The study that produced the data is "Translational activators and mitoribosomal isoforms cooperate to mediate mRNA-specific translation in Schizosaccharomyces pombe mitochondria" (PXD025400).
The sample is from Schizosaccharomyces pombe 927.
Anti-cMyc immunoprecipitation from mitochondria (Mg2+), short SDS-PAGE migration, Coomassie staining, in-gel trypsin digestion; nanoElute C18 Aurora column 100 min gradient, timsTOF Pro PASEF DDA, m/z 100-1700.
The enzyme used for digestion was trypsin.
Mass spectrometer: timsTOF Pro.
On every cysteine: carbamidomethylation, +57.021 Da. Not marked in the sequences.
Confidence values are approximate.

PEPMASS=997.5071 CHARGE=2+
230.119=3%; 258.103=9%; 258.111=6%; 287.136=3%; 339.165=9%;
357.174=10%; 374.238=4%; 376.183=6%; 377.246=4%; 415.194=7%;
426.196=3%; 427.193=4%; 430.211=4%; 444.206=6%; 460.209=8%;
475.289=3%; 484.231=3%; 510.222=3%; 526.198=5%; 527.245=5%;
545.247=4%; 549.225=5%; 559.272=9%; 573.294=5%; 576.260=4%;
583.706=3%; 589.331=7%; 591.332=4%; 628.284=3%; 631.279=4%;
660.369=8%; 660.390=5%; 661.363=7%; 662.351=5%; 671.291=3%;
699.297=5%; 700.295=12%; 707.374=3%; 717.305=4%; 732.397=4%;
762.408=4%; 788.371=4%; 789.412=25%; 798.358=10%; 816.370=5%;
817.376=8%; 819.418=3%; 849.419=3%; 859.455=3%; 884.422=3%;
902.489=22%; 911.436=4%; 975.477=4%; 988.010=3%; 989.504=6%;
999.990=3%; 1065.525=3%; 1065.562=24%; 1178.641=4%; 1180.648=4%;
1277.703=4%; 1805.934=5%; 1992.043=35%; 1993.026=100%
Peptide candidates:
1. EQVSTGDVIYIEANTGAVK, almost certain, 99%
PTMs: none
Calculated monoisotopic mass: 1993.0004 Da
Error: -0.4 ppm
Matched intensity: 36%
Bond coverage: 13 of 18
Observed mass: 1993.000 Da
Peak assignments: 374.238 = y4, 475.289 = y5, 589.331 = y6, 660.369 = y7, 789.412 = y8, 902.489 = y9, 1065.562 = y10, 1178.641 = y11, 1277.703 = y12, 819.418 = y16 2+, 258.111 = b2, 357.174 = b3, 444.206 = b4, 545.247 = b5, 717.305 = b7, 816.370 = b8, 339.165 = b3-H2O, 426.196 = b4-H2O, 527.245 = b5-H2O, 699.297 = b7-H2O, 798.358 = b8-H2O, 911.436 = b9-H2O, 287.136 = int(ANT)